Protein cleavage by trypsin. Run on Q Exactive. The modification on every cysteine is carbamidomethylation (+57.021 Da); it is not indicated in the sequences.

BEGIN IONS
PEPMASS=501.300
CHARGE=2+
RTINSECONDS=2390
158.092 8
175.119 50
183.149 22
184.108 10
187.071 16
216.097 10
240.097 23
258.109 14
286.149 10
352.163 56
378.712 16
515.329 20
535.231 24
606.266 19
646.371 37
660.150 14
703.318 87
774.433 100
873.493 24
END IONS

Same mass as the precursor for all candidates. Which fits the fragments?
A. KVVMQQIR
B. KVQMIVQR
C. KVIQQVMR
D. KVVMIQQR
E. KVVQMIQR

B

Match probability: 99%
Assigned peaks:
m/z 158.092: y1-NH3+
m/z 175.119: y1+
m/z 286.149: y2-NH3+
m/z 515.329: y4+
m/z 646.371: y5+
m/z 774.433: y6+
m/z 873.493: y7+